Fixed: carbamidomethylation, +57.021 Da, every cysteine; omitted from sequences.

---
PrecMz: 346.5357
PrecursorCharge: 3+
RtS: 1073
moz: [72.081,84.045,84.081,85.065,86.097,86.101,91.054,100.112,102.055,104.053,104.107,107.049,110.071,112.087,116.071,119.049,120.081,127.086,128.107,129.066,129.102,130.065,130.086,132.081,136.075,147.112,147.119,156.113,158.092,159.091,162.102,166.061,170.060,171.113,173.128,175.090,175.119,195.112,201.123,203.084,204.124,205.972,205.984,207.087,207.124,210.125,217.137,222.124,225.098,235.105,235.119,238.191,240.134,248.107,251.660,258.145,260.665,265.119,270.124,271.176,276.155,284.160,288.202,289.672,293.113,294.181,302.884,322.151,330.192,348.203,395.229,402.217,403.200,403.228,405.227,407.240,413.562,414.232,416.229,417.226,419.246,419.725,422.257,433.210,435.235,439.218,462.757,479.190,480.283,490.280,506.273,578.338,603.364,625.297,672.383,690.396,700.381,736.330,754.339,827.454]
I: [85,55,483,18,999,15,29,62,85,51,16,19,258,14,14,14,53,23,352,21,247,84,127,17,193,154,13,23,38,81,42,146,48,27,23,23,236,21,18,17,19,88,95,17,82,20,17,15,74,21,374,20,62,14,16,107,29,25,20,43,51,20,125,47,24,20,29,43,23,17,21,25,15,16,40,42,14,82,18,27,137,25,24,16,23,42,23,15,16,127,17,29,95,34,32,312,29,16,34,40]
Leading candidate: LPHSLAMIR (99%)
PTMs: none; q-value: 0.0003; From protein: Peroxisomal bifunctional enzyme (Ehhadh, Q9DBM2); Precursor neutral mass: 1036.585 Da; Order not shown by the fragments: none
Assigned peaks:
175.119,y1 +R
288.202,y2 +I
419.246,y3 +M
210.125,y3^2
490.280,y4 +A
603.364,y5 +L
690.396,y6 +S
827.454,y7 +H
414.232,y7^2
462.757,y8^2 +P
348.203,b3 +LPH
435.235,b4 +S
158.092,y1-NH3
271.176,y2-NH3
402.217,y3-NH3
672.383,y6-H2O
405.227,y7-H2O^2
330.192,b3-H2O
417.226,b4-H2O
407.240,a4
322.151,int(PHS)
403.200,int(SLAM)
506.273,int(PHSLA)
86.097,Imm-L/I
104.053,Imm-M
110.071,Imm-H
112.087,Imm-R-NH3

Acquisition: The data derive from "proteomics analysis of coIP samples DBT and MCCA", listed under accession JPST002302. Taxon: Mus musculus. Sample details: genotype: wild type; treatment: IgG control pull-down. enzyme=trypsin. MS instrument: Q Exactive | fragmentation: HCD.